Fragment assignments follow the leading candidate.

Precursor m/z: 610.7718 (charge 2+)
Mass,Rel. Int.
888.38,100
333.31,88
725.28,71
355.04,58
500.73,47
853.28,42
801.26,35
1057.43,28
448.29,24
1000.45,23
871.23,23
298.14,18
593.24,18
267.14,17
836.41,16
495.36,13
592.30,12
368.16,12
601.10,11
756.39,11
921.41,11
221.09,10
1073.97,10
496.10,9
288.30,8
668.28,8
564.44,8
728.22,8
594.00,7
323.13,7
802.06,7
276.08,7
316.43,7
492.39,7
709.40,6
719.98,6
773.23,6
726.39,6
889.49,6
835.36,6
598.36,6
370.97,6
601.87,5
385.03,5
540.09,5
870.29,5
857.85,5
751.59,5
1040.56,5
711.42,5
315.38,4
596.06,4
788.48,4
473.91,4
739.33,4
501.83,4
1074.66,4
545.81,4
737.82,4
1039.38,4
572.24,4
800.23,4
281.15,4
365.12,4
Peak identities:
  888.38 b7
  333.31 y2
  725.28 y5
  500.73 y7++
  853.28 y6
  1057.43 y8
  448.29 y3
  1000.45 y7
  871.23 b7-NH3
  593.24 b5-NH3 or y4-H2O
  836.41 y6-NH3
  592.30 b5-H2O
  368.16 b3
  756.39 b6-NH3
  221.09 b2
  496.10 b4
  773.23 b6
  726.39 y5 iso1
  889.49 b7 iso1
  835.36 y6-H2O
  870.29 b7-H2O
  1039.38 y8-H2O
What it could be:
- YGFQNYDWK, very strong
Mods: none
Molecular formula: C59H73N13O16
Calculated monoisotopic mass: 1219.5298 Da
Error: -0.6 ppm
Share of listed intensity explained: 61%
Cleavages seen: 6 of 8
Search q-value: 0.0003
Order taken from the database: N5-Y6, W8-K9

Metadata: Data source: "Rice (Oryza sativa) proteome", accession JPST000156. The sample originates from Oryza sativa. Experimental condition: material: undifferentiated cultured cells; extract: tryptic digest. The digest was prepared with trypsin. Instrument for these spectra: LTQ Orbitrap. The fragment scans are low resolution (about ±0.5 m/z).